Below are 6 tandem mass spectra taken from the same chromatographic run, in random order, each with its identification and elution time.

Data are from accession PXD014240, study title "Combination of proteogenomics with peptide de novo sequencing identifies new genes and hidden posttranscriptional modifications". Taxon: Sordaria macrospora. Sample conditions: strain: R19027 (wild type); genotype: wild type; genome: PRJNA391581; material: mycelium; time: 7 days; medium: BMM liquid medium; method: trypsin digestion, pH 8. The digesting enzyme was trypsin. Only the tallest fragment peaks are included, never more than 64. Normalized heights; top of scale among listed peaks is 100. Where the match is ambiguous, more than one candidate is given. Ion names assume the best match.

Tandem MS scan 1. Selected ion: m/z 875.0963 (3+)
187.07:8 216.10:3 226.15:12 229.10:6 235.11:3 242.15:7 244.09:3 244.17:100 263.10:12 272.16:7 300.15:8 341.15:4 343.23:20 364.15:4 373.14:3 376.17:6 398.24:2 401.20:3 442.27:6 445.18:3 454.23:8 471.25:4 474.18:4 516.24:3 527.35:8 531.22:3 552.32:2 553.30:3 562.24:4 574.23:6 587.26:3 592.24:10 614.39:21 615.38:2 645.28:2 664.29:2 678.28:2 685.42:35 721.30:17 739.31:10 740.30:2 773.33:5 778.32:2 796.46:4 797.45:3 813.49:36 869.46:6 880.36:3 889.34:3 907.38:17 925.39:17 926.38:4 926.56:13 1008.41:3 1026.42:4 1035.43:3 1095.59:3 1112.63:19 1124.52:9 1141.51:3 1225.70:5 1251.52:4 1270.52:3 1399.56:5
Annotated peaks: 244.17 = y2 +PK; 343.23 = y3 +V; 527.35 = y5 +AL; 614.39 = y6 +S; 685.42 = y7 +A; 813.49 = y8 +Q; 926.56 = y9 +L; 1112.63 = y11 +GE; 1225.70 = y12 +L; 263.10 = b2 +FD; 364.15 = b3 +T; 592.24 = b5 +PM; 739.31 = b6 +F; 925.39 = b7 +W; 1026.42 = b8 +T; 226.15 = y2-H2O; 796.46 = y8-NH3; 398.24 = y8-H2O++; 1095.59 = y11-NH3; 574.23 = b5-H2O; 721.30 = b6-H2O; 907.38 = b7-H2O; 1008.41 = b8-H2O; 1251.52 = b10-H2O; 235.11 = a2; 187.07 = int(GE); 216.10 = int(TN); 229.10 = int(PM); 242.15 = int(LQ); 244.09 = int(NE); 272.16 = int(SAL); 300.15 = int(ELG); 373.14 = int(NEE); 376.17 = int(PMF); 531.22 = int(WTNE); 562.24 = int(PMFW)
Top candidate: FDTPMFWTNEELGELQASALVPK
Probability correct: 99%
tR = 103.7 min

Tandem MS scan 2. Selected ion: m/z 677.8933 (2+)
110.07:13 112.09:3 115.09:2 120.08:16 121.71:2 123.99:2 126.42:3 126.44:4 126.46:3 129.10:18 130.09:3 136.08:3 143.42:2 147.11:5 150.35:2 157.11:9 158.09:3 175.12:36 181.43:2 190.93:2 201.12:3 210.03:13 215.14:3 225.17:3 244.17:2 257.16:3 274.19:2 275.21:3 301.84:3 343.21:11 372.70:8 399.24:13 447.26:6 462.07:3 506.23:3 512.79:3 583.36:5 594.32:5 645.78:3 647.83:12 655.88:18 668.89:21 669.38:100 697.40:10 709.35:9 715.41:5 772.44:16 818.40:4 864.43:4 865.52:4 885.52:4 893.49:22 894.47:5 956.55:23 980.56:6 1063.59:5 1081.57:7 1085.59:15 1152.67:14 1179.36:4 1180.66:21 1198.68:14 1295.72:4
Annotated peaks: 175.12 = y1 +R; 274.19 = y2 +V; 715.41 = y7; 772.44 = y8 +G; 885.52 = y9 +L; 956.55 = y10 +A; 1085.59 = y11 +E; 1198.68 = y12 +L; 399.24 = b3 +RLE; 583.36 = b5 +AL; 697.40 = b7 +GG; 447.26 = b9++ +PV; 980.56 = b10 +S; 1180.66 = b12 +TV; 157.11 = y1-H2O; 158.09 = y1-NH3; 257.16 = y2-NH3; 1063.59 = b11-H2O; 1152.67 = a12; 668.89 = p-H2O++; 669.38 = p-NH3++; 201.12 = int(TV); 112.09 = imm(R-NH3)
Top candidate: RLEALGGPVSTVR
Probability correct: 99%
tR = 30.4 min

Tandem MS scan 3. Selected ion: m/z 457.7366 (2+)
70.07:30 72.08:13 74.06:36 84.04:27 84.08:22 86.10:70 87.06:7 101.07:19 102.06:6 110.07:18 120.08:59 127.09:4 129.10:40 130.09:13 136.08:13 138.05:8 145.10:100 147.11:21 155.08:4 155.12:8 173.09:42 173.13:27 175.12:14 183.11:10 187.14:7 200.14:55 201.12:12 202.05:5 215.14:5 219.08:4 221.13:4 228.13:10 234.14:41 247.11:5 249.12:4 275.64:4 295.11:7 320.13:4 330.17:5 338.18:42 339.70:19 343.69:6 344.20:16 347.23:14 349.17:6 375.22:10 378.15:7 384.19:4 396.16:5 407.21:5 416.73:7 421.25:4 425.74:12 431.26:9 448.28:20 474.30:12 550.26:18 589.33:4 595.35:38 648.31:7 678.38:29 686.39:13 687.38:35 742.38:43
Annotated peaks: 147.11 = y1 +K; 234.14 = y2 +S; 347.23 = y3 +L; 448.28 = y4 +T; 595.35 = y5 +F; 742.38 = y6 +M[Oxidation]; 407.21 = y7++ +A; 173.09 = b2 +TA; 320.13 = b3 +M[Oxidation]; 129.10 = y1-H2O; 130.09 = y1-NH3; 678.38 = y6-CH4SO; 375.22 = y7-CH4SO++; 155.08 = b2-H2O; 74.06 = a1; 145.10 = a2; 425.74 = p-CH4SO++; 173.13 = int(LS-CO); 183.11 = int(LS-H2O); 187.14 = int(TL-CO); 201.12 = int(LS); 215.14 = int(TL); 219.08 = int(AM[Oxidation]); 221.13 = int(FT-CO); 249.12 = int(FT); 295.11 = int(M[Oxidation]F); 378.15 = int(M[Oxidation]FT-H2O); 396.16 = int(M[Oxidation]FT); 84.08 = imm(K-NH3); 86.10 = imm(L/I); 120.08 = imm(F)
Top candidate: TAM[Oxidation]FTLSK
Probability correct: 99%
tR = 24.9 min

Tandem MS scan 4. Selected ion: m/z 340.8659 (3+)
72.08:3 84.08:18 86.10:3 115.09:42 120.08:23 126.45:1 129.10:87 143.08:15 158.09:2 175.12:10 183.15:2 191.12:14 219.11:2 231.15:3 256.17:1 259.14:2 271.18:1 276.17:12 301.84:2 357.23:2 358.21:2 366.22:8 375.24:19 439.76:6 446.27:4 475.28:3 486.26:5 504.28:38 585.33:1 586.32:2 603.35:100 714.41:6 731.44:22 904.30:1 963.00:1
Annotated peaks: 175.12 = y1 +R; 375.24 = y3 +SL; 504.28 = y4 +E; 603.35 = y5 +V; 731.44 = y6 +K; 366.22 = y6++; 439.76 = y7++ +F; 475.28 = y8++ +A; 143.08 = b2 +AA; 158.09 = y1-NH3; 271.18 = y2-NH3; 357.23 = y3-H2O; 358.21 = y3-NH3; 486.26 = y4-H2O; 585.33 = y5-H2O; 586.32 = y5-NH3; 714.41 = y6-NH3; 115.09 = a2; 191.12 = int(AF-CO); 219.11 = int(AF); 276.17 = int(FK); 446.27 = int(AFKV); 72.08 = imm(V); 84.08 = imm(K-NH3); 86.10 = imm(L/I); 120.08 = imm(F)
Top candidate: AAFKVESLR
Probability correct: 99%
tR = 22.5 min

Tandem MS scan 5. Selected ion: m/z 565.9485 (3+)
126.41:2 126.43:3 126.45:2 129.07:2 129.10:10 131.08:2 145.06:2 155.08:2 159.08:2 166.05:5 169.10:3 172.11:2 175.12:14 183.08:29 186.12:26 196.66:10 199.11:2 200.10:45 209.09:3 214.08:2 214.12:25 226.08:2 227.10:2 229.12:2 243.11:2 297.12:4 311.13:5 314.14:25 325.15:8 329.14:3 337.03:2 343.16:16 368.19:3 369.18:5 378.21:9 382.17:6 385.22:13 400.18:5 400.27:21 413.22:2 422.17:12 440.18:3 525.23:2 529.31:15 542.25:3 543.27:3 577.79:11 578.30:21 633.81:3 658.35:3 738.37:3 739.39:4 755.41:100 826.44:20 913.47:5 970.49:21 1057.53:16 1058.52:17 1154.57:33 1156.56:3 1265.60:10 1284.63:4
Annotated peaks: 175.12 = y1 +R; 400.27 = y3 +PK; 529.31 = y4 +E; 658.35 = y5 +E; 755.41 = y6 +P; 378.21 = y6++; 826.44 = y7 +A; 913.47 = y8 +S; 970.49 = y9 +G; 1057.53 = y10 +S; 1154.57 = y11 +P; 577.79 = y11++; 200.10 = b2 +AQ; 314.14 = b3 +N; 413.22 = b4 +V; 542.25 = b5 +E; 738.37 = y6-NH3; 1265.60 = y12-H2O; 633.81 = y12-NH3++; 183.08 = b2-NH3; 297.12 = b3-NH3; 525.23 = b5-NH3; 172.11 = a2; 385.22 = a4; 131.08 = int(SA-CO); 145.06 = int(SG); 159.08 = int(SA); 169.10 = int(AP); 186.12 = int(NV-CO); 199.11 = int(EP-CO); 209.09 = int(EP-H2O); 214.12 = int(NV); 227.10 = int(EP); 229.12 = int(VE); 243.11 = int(QN); 325.15 = int(NVE-H2O); 329.14 = int(PSGS); 343.16 = int(NVE); 400.18 = int(PSGSA)
Top candidate: AQNVEPSGSAPEEPKR
Probability correct: 99%
tR = 9.7 min

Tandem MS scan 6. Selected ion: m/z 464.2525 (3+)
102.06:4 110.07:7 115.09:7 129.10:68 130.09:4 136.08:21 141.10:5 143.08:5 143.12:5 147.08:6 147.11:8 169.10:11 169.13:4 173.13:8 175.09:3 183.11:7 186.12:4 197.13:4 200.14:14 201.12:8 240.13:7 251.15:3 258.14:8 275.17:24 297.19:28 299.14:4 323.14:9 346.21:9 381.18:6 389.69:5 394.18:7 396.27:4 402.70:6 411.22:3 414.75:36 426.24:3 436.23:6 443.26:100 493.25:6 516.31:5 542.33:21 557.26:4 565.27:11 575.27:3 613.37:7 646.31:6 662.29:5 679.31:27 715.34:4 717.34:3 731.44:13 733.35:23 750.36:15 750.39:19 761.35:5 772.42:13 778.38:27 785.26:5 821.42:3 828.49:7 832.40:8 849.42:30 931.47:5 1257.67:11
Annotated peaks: 147.08 = y1 +Q; 275.17 = y2 +K; 346.21 = y3 +A; 443.26 = y4 +P; 542.33 = y5 +V; 613.37 = y6 +A; 323.14 = b3 +GQH; 436.23 = b4 +L; 565.27 = b5 +E; 679.31 = b6 +N; 778.38 = b7 +V; 389.69 = b7++; 849.42 = b8 +A; 258.14 = y2-NH3; 426.24 = y4-NH3; 662.29 = b6-NH3; 761.35 = b7-NH3; 381.18 = b7-NH3++; 832.40 = b8-NH3; 931.47 = b9-NH3; 750.39 = a7; 821.42 = a8; 141.10 = int(PA-CO); 169.10 = int(PA); 169.13 = int(VP-CO); 197.13 = int(VP); 200.14 = int(AK); 251.15 = int(HL); 297.19 = int(PAK); 102.06 = imm(E); 110.07 = imm(H)
Top candidate: GQHLENVAVPAKQ
Probability correct: 99%
tR = 17.1 min